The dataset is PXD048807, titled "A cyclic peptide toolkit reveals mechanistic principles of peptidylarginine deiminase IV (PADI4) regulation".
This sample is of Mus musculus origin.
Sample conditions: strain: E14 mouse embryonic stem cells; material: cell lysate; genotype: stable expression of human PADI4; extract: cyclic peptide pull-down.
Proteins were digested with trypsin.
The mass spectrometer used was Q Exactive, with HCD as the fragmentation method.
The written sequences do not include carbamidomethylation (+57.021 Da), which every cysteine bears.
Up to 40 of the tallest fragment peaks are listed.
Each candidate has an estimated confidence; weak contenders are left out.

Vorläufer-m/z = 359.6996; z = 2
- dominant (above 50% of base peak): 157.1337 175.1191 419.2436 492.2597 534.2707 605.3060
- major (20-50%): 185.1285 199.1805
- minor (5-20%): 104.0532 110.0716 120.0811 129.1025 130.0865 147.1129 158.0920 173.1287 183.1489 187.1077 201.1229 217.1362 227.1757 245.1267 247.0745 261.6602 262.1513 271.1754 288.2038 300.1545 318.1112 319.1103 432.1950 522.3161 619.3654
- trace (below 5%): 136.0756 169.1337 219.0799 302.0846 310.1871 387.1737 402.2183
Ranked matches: {"IACGLGK": "leaning"}
Precursor neutral mass: 717.385 Da
Peaks accounted for:
| m/z | ion |
|---|---|
| 605.31 | y6 |
| 534.27 | y5 |
| 157.13 | a2 |
| 185.13 | b2 |
| 147.11 | y1 |
| 129.10 | y1-H2O |
| 130.09 | y1-NH3 |
| 187.11 | y2-NH3 |